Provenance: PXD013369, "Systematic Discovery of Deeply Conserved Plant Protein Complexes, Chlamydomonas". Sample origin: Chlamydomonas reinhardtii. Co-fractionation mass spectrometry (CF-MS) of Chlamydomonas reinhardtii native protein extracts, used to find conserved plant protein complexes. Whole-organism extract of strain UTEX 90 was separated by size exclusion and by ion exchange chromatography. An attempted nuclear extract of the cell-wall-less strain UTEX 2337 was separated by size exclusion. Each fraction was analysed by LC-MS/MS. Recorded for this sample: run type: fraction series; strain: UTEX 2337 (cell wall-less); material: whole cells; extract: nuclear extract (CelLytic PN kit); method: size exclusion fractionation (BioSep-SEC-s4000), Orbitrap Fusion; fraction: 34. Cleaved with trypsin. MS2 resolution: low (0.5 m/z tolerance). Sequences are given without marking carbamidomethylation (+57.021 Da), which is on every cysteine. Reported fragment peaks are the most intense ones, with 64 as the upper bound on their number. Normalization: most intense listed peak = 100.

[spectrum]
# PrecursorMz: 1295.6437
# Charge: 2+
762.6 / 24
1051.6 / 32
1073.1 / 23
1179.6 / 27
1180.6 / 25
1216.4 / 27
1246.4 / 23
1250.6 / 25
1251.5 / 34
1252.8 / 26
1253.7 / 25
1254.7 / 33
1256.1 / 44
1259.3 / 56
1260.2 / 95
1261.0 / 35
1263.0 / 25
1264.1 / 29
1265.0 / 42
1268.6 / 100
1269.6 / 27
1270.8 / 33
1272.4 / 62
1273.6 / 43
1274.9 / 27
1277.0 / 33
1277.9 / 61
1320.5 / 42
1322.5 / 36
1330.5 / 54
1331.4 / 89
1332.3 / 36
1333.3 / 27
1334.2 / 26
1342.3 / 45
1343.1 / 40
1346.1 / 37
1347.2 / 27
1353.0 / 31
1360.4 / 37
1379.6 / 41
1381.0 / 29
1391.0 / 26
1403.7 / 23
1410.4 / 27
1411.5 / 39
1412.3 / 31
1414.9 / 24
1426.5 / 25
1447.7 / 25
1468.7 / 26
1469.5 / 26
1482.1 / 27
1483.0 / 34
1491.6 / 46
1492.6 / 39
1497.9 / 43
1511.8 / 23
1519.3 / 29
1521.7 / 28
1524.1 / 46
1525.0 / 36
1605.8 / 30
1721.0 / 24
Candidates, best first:
  [Gln->pyro-Glu]-QGYNPEVVDLISLKPFDMETIAK | 0.90
Mods: cyclisation to pyroglutamate on the N-terminus
Elemental formula: C118H184N26O37S
Error: -11.9 ppm
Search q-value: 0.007
Species: Chlamydomonas reinhardtii
Peak annotations: {"y9": 1051.6, "y19^2+": 1073.1, "y10": 1179.6, "y10 iso1": 1180.6, "y12": 1379.6, "b13": 1411.5, "b13 iso1": 1412.3, "y13": 1492.6, "b14-H2O": 1521.7, "y14": 1605.8}